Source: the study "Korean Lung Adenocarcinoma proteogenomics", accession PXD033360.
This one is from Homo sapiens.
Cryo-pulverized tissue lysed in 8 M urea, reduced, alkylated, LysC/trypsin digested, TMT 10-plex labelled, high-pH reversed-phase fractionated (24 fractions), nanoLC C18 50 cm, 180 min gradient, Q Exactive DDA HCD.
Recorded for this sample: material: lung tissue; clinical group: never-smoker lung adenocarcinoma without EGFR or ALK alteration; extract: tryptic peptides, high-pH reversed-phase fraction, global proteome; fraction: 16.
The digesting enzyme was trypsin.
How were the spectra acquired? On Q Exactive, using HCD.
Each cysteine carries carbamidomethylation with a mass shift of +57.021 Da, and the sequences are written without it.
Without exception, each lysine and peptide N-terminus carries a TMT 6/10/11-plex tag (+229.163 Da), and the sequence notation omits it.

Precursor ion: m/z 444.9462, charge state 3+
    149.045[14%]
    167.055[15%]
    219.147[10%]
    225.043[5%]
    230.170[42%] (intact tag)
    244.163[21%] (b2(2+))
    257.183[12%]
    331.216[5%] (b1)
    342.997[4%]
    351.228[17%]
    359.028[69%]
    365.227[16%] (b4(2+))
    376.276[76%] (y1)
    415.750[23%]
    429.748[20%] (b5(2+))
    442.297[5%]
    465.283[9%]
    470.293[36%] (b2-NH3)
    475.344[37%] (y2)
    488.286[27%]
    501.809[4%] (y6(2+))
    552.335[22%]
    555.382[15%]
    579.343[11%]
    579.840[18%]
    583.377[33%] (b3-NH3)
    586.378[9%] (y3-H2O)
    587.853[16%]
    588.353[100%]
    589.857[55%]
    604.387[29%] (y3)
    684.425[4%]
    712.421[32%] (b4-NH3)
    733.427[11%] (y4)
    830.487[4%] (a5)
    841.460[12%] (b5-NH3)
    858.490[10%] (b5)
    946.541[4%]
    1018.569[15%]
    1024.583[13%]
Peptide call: TRLEEVK 0.99
Modified residues: only the fixed ones | Elemental formula: C53[13C]8H107N13[15N]2O17 | Theoretical neutral mass: 1331.8178 Da | Backbone bonds with an ion: 6 of 6 | From protein: Endoplasmic reticulum aminopeptidase 1 (ERAP1, Q9NZ08) | Location: 886-892 | Residues whose order the peaks leave open: none